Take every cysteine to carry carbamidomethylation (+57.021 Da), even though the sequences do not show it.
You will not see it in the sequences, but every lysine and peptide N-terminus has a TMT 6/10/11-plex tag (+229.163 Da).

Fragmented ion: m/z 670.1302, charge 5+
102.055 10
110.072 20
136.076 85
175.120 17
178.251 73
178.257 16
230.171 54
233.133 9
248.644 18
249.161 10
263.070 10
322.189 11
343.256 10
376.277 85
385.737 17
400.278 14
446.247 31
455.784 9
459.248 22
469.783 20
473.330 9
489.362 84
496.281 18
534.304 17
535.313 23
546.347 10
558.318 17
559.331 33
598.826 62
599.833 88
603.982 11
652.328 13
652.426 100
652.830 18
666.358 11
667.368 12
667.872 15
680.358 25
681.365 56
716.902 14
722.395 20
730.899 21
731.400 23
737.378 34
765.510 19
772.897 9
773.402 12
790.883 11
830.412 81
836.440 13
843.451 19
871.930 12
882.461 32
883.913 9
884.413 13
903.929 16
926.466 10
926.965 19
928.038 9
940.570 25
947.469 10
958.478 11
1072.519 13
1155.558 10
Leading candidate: TDLYNEGTEELLLNM[+15.9949]GPQHPSM[+15.9949]HGVFR
Confidence: 90%
Elemental formula: C142[13C]4H225N38[15N]O47S2
Mass error: +5.5 ppm
Cleavages seen: 6 of 26
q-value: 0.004
Protein: NADH-quinone oxidoreductase subunit D (nuoD, B8FRK4)
Residues: 2-28
Taxon: Desulfitobacterium hafniense
Observed mass: 3345.615 Da
Order not fixed by the main ion series: T1-D2, E6-V25
Peaks accounted for: [(175.120, "y1"), (322.189, "y2"), (446.247, "b2"), (559.331, "b3"), (722.395, "b4"), (836.440, "b5"), (882.461, "y8-CH4SO"), (947.469, "b6-H2O"), (102.055, "imm E"), (110.072, "imm H"), (136.076, "imm Y"), (230.171, "whole tag")]

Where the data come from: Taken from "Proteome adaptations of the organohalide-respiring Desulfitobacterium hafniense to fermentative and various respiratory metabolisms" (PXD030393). In terms of species, the sample is from Desulfitobacterium hafniense DCB-2. The proteins were cleaved with trypsin. MS/MS on Orbitrap Fusion Lumos, fragmentation by HCD.